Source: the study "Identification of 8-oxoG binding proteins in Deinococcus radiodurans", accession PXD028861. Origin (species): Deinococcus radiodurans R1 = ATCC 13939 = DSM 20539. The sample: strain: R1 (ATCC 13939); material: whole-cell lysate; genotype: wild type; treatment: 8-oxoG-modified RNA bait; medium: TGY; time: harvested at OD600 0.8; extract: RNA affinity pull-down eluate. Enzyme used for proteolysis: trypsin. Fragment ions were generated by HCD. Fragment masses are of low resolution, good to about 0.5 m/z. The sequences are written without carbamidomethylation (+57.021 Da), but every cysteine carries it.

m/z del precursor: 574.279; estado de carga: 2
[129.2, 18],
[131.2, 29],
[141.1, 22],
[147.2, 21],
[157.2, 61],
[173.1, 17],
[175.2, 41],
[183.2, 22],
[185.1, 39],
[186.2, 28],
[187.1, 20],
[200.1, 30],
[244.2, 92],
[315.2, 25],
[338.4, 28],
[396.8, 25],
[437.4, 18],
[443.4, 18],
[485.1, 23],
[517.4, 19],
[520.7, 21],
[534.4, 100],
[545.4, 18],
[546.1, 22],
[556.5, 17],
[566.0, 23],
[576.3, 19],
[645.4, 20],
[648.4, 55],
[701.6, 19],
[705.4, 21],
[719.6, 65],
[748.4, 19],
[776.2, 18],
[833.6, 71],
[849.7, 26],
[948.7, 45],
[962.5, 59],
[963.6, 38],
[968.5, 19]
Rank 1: ADGANANPVYR (confidence 0.99)
Modified residues: none | Formula: C48H74N16O17 | Theoretical neutral mass: 1146.5418 Da | Matched intensity: 44% | Bonds covered: 8 of 10 | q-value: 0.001 | Organism: Deinococcus radiodurans | Order taken from the database: A1-D2, V9-Y10
Labelled peaks:
[129.2, 18] [?],
[131.2, 29] [?],
[141.1, 22] [?],
[147.2, 21] [?],
[157.2, 61] [y1-H2O],
[173.1, 17] [?],
[175.2, 41] [y1],
[183.2, 22] [?],
[185.1, 39] [?],
[186.2, 28] [?],
[187.1, 20] [b2],
[200.1, 30] [?],
[244.2, 92] [b3],
[315.2, 25] [b4],
[338.4, 28] [?],
[396.8, 25] [?],
[437.4, 18] [y3],
[443.4, 18] [?],
[485.1, 23] [?],
[517.4, 19] [y4-NH3],
[520.7, 21] [?],
[534.4, 100] [y4],
[545.4, 18] [?],
[546.1, 22] [?],
[556.5, 17] [?],
[566.0, 23] [?],
[576.3, 19] [?],
[645.4, 20] [?],
[648.4, 55] [y5],
[701.6, 19] [?],
[705.4, 21] [?],
[719.6, 65] [y6],
[748.4, 19] [?],
[776.2, 18] [?],
[833.6, 71] [y7],
[849.7, 26] [?],
[948.7, 45] [?],
[962.5, 59] [?],
[963.6, 38] [?],
[968.5, 19] [?]